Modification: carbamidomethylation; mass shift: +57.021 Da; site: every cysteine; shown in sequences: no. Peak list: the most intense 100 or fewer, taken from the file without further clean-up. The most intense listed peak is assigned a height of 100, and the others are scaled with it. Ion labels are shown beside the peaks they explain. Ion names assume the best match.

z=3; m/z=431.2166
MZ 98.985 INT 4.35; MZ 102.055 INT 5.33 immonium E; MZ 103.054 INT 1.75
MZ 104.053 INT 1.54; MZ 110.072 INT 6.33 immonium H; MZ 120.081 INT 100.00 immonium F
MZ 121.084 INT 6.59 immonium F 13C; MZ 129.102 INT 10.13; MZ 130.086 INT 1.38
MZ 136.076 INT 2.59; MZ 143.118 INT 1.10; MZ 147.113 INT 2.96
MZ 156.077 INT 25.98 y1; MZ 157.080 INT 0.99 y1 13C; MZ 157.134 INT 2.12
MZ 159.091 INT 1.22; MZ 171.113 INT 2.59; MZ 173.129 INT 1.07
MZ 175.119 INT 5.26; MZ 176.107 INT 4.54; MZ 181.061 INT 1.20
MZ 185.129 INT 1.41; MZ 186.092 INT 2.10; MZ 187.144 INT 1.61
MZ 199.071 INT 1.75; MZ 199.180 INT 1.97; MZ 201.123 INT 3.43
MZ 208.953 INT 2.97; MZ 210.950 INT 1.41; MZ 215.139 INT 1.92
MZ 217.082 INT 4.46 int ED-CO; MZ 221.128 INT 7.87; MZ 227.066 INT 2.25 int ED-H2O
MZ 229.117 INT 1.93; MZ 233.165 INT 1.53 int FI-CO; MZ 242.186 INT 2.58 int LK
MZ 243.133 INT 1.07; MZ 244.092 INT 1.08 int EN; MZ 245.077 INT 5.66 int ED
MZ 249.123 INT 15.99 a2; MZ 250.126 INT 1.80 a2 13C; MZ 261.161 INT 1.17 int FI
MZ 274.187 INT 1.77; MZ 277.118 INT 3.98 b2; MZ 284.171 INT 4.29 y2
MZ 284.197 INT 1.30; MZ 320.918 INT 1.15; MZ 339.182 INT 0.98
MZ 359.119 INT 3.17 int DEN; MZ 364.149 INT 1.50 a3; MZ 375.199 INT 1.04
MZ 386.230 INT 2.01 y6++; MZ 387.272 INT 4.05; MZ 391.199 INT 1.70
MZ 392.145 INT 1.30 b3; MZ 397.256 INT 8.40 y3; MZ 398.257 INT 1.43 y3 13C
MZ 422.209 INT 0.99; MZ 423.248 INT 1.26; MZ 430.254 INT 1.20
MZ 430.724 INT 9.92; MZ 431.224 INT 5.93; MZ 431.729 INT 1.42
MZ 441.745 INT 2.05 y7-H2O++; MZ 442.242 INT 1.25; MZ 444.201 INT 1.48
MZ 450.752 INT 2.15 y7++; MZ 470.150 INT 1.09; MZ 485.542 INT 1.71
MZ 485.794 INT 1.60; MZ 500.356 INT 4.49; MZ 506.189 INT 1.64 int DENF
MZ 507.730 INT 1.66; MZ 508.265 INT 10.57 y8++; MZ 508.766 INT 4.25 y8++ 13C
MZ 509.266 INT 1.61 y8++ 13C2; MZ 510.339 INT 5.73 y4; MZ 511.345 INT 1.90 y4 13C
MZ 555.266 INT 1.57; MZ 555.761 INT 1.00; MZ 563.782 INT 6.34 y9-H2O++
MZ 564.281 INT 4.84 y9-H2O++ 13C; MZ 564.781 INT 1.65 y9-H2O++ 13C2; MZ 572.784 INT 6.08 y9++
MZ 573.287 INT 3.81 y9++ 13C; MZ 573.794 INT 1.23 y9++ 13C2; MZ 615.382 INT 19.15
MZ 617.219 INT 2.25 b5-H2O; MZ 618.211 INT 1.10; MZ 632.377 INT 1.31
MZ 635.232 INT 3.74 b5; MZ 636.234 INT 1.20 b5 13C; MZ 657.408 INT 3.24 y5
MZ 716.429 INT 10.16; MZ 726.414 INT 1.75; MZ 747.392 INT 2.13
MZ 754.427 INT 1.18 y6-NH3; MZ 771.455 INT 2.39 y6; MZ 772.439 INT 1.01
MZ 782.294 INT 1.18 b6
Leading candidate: FEDENFILKH [confident]
Mods: none
Chemical formula: C60H86N14O18
From protein: Peptidyl-prolyl cis-trans isomerase A (PPIA, P62937)
Location: 83-92
Organism: Homo sapiens
Measured neutral mass: 1290.628 Da
Order not shown by the fragments: none

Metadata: In terms of species, the sample is from Homo sapiens. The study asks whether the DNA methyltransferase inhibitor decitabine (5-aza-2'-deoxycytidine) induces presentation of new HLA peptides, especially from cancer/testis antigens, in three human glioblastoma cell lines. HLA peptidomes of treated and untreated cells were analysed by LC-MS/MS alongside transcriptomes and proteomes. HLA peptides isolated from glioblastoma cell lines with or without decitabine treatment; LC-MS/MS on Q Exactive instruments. Conditions of this sample: material: glioblastoma cell line cells. Fragmentation mode: HCD.